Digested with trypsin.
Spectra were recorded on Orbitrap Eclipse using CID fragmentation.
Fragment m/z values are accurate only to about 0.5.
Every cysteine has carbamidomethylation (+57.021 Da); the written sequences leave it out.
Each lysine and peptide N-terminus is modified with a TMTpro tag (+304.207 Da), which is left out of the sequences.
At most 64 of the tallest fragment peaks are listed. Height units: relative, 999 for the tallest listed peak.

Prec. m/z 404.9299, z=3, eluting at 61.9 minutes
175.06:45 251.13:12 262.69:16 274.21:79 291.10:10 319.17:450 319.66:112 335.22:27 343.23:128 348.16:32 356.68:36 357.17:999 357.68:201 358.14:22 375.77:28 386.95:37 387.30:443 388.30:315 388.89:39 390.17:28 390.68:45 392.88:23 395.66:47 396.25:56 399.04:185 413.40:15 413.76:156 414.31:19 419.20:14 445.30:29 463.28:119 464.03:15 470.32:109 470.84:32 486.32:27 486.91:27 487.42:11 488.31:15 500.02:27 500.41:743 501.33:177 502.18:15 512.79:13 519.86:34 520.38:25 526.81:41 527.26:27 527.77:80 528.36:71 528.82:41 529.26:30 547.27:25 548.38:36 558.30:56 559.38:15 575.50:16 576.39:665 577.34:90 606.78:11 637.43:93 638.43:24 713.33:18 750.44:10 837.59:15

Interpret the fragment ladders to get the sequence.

The precursor m/z of 404.9299 at charge 3+ translates to a neutral mass of 1211.768 Da.

With water plus a proton (19.018) as the starting point, the y ladder from the C-terminus reads:
y1 175.06: +156.04 = R
y2 274.21: +99.15 = V
y3 387.30: +113.09 = L/I
y4 500.41: +113.11 = L/I
y5 637.43: +137.02 = H
y7 837.59: +200.16 = maybe A + E, or L/I + S, or T + V; order not shown
Interval from the last y ion to the full peptide (MH+): 375.19 = A with the terminal +304.21

b series, reading in from the N-terminus, initial value a proton (1.007):
b2 463.28: +462.27 = maybe A + S, or G + T, after taking off the terminal +304.21; order not shown
b3 576.39: +113.11 = L/I

From b 463.28, y 837.59 and the neutral mass: 87.09 = S

It matches ASLHLLVR, which is 1211.767 Da by calculation. Note that the steps do not separate L from I.

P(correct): 0.99
Marked peaks:
mz,ion
175.06,y1
274.21,y2
319.17,y5 2+
357.17,b4 2+
375.77,y6 2+
387.30,y3
399.04,prec-H2O 3+
413.76,b5 2+
445.30,b2-H2O
463.28,b2
470.32,b6 2+
500.41,y4
501.33,y4 M+1
519.86,b7 2+
548.38,a3
576.39,b3
577.34,b3 M+1
637.43,y5
638.43,y5 M+1
837.59,y7